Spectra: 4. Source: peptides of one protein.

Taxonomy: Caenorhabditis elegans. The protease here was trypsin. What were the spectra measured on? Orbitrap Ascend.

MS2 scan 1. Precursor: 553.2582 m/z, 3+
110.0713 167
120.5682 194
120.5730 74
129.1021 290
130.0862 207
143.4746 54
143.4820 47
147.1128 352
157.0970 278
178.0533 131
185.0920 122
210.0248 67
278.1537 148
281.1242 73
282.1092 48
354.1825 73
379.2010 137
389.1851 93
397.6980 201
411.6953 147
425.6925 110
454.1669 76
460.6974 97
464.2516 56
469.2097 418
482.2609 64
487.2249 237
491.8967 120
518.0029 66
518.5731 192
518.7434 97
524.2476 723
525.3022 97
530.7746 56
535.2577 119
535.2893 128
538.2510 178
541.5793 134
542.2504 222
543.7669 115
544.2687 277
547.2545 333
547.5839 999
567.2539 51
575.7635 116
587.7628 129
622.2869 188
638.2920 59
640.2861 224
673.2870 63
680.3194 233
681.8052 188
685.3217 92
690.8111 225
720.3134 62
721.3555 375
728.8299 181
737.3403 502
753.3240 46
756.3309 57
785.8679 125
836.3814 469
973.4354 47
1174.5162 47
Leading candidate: SPNK[Carbamidomethyl]SNHDVNETMK
Reliability: 0.90
Labelled peaks:
110.0713 167 immonium H
120.5682 194 ?
120.5730 74 ?
129.1021 290 y1-H2O
130.0862 207 y1-NH3
143.4746 54 ?
143.4820 47 ?
147.1128 352 y1
157.0970 278 a2
178.0533 131 ?
185.0920 122 b2
210.0248 67 ?
278.1537 148 y2
281.1242 73 b3-H2O
282.1092 48 b3-NH3
354.1825 73 ?
379.2010 137 y3
389.1851 93 ?
397.6980 201 ?
411.6953 147 b7^2+
425.6925 110 ?
454.1669 76 internal-SNHD
460.6974 97 b8-NH3^2+
464.2516 56 ?
469.2097 418 b8^2+
482.2609 64 ?
487.2249 237 y8^2+
491.8967 120 y12^3+
518.0029 66 ?
518.5731 192 ?
518.7434 97 b9^2+
524.2476 723 y13^3+
525.3022 97 ?
530.7746 56 ?
535.2577 119 ?
535.2893 128 ?
538.2510 178 ?
541.5793 134 ?
542.2504 222 ?
543.7669 115 ?
544.2687 277 ?
547.2545 333 precursor-H2O^3+
547.5839 999 precursor-NH3^3+
567.2539 51 b10-NH3^2+
575.7635 116 b10^2+
587.7628 129 y10^2+
622.2869 188 y5
638.2920 59 ?
640.2861 224 b11^2+
673.2870 63 ?
680.3194 233 y11^2+
681.8052 188 b12-H2O^2+
685.3217 92 b6
690.8111 225 b12^2+
720.3134 62 ?
721.3555 375 y6
728.8299 181 y12-NH3^2+
737.3403 502 y12^2+
753.3240 46 ?
756.3309 57 b13^2+
785.8679 125 y13^2+
836.3814 469 y7
973.4354 47 y8
1174.5162 47 y10

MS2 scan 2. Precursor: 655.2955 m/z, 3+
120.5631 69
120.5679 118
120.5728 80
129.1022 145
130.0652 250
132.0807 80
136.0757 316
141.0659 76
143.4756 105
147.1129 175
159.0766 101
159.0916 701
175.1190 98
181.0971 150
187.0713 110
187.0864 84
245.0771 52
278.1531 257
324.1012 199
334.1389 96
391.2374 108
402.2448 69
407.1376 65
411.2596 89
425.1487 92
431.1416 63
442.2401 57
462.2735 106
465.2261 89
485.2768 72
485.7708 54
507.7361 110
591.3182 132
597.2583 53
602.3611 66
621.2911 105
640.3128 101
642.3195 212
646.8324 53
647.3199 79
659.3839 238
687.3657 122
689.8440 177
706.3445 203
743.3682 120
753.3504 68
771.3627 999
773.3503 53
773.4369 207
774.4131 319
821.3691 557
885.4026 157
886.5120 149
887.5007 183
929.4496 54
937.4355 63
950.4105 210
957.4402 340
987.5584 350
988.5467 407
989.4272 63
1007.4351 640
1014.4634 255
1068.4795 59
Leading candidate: N[Deamidated]GIRAEEWGEDDEAIMK
Reliability: 0.95
Labelled peaks:
120.5631 69 ?
120.5679 118 ?
120.5728 80 ?
129.1022 145 y1-H2O
130.0652 250 ?
132.0807 80 ?
136.0757 316 ?
141.0659 76 ?
143.4756 105 ?
147.1129 175 y1
159.0766 101 internal-GE-CO
159.0916 701 immonium W
175.1190 98 ?
181.0971 150 ?
187.0713 110 internal-GE
187.0864 84 ?
245.0771 52 internal-ED
278.1531 257 y2
324.1012 199 ?
334.1389 96 ?
391.2374 108 y3
402.2448 69 ?
407.1376 65 ?
411.2596 89 ?
425.1487 92 ?
431.1416 63 internal-DDEA
442.2401 57 b4
462.2735 106 y4
465.2261 89 ?
485.2768 72 ?
485.7708 54 ?
507.7361 110 b9^2+
591.3182 132 y5
597.2583 53 y10^2+
602.3611 66 ?
621.2911 105 ?
640.3128 101 ?
642.3195 212 b6
646.8324 53 ?
647.3199 79 ?
659.3839 238 ?
687.3657 122 ?
689.8440 177 ?
706.3445 203 y6
743.3682 120 a7
753.3504 68 b7-H2O
771.3627 999 b7
773.3503 53 ?
773.4369 207 ?
774.4131 319 ?
821.3691 557 y7
885.4026 157 ?
886.5120 149 ?
887.5007 183 ?
929.4496 54 a8
937.4355 63 ?
950.4105 210 y8
957.4402 340 b8
987.5584 350 ?
988.5467 407 ?
989.4272 63 y9-H2O
1007.4351 640 y9
1014.4634 255 b9
1068.4795 59 ?

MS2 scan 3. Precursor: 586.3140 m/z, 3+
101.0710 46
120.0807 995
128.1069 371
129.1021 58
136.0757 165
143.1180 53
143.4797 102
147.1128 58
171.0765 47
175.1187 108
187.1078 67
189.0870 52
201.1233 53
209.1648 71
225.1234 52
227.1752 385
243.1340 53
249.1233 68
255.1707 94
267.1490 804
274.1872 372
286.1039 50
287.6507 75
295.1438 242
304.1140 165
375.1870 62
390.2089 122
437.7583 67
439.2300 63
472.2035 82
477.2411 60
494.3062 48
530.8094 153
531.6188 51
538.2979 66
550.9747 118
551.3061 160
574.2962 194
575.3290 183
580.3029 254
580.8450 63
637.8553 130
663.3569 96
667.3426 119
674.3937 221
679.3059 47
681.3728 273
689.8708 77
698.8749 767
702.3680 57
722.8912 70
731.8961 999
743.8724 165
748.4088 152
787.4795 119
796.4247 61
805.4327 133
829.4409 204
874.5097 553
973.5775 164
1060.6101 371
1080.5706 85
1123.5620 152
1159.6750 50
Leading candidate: FFTSDVSVSLVK[Carbamidomethyl]NTR
Reliability: 0.90
Labelled peaks:
101.0710 46 ?
120.0807 995 immonium F
128.1069 371 ?
129.1021 58 ?
136.0757 165 ?
143.1180 53 ?
143.4797 102 ?
147.1128 58 ?
171.0765 47 internal-TS-H2O
175.1187 108 y1
187.1078 67 internal-VS
189.0870 52 internal-TS
201.1233 53 internal-SL
209.1648 71 ?
225.1234 52 ?
227.1752 385 ?
243.1340 53 ?
249.1233 68 internal-FT
255.1707 94 ?
267.1490 804 a2
274.1872 372 ?
286.1039 50 internal-TSD-H2O
287.6507 75 ?
295.1438 242 b2
304.1140 165 internal-TSD
375.1870 62 ?
390.2089 122 y3
437.7583 67 y7^2+
439.2300 63 ?
472.2035 82 ?
477.2411 60 ?
494.3062 48 ?
530.8094 153 y9^2+
531.6188 51 ?
538.2979 66 ?
550.9747 118 ?
551.3061 160 ?
574.2962 194 ?
575.3290 183 y4
580.3029 254 precursor-H2O^3+
580.8450 63 ?
637.8553 130 y11^2+
663.3569 96 ?
667.3426 119 ?
674.3937 221 y5
679.3059 47 b6-H2O
681.3728 273 y12^2+
689.8708 77 ?
698.8749 767 ?
702.3680 57 ?
722.8912 70 y13-H2O^2+
731.8961 999 y13^2+
743.8724 165 ?
748.4088 152 ?
787.4795 119 y6
796.4247 61 y14-H2O^2+
805.4327 133 y14^2+
829.4409 204 ?
874.5097 553 y7
973.5775 164 y8
1060.6101 371 y9
1080.5706 85 ?
1123.5620 152 ?
1159.6750 50 y10

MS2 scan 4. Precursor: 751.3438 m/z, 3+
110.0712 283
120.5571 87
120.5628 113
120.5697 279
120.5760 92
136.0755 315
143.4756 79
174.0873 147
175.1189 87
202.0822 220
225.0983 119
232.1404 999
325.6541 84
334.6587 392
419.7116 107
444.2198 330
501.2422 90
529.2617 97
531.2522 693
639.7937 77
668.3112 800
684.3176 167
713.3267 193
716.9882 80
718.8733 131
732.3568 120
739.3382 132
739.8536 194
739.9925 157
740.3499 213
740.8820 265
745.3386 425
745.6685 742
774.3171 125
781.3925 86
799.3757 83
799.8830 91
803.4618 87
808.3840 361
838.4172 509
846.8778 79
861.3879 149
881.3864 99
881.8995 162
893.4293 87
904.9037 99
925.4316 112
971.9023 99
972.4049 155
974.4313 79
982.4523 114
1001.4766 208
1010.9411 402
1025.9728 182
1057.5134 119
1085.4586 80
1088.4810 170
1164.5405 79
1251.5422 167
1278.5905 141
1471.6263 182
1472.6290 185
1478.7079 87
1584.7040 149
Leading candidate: NSSNSFHSLNYYGIHSPDGR
Reliability: 0.99
Labelled peaks:
110.0712 283 immonium H
120.5571 87 ?
120.5628 113 ?
120.5697 279 ?
120.5760 92 ?
136.0755 315 immonium Y
143.4756 79 ?
174.0873 147 y3^2+
175.1189 87 y1
202.0822 220 b2
225.0983 119 internal-HS
232.1404 999 y2
325.6541 84 y6-H2O^2+
334.6587 392 y6^2+
419.7116 107 y8^2+
444.2198 330 y4
501.2422 90 y9^2+
529.2617 97 ?
531.2522 693 y5
639.7937 77 y11^2+
668.3112 800 y6
684.3176 167 y18^3+
713.3267 193 y19^3+
716.9882 80 ?
718.8733 131 ?
732.3568 120 ?
739.3382 132 ?
739.8536 194 y13^2+
739.9925 157 ?
740.3499 213 y13^2+ 13C
740.8820 265 ?
745.3386 425 precursor-H2O^3+
745.6685 742 precursor-NH3^3+
774.3171 125 b7
781.3925 86 y7
799.3757 83 y14-H2O^2+
799.8830 91 y14-H2O^2+ 13C
803.4618 87 ?
808.3840 361 y14^2+
838.4172 509 y8
846.8778 79 ?
861.3879 149 b15^2+
881.3864 99 ?
881.8995 162 ?
893.4293 87 ?
904.9037 99 b16^2+
925.4316 112 y16^2+
971.9023 99 ?
972.4049 155 ?
974.4313 79 b9
982.4523 114 y17^2+
1001.4766 208 y9
1010.9411 402 b18^2+
1025.9728 182 y18^2+
1057.5134 119 ?
1085.4586 80 ?
1088.4810 170 b10
1164.5405 79 y10
1251.5422 167 b11
1278.5905 141 y11
1471.6263 182 b13
1472.6290 185 b13 13C
1478.7079 87 y13
1584.7040 149 b14

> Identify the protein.
Condensin complex subunit dpy-26 (dpy-26, G5EGE9).

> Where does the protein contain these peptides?
NSSNSFHSLNYYGIHSPDGR (278-297), FFTSDVSVSLVKNTR (314-328), NGIRAEEWGEDDEAIMK (501-517), SPNKSNHDVNETMK (1077-1090).

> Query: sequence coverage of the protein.
Together they cover 66 out of 1263 residues (5%).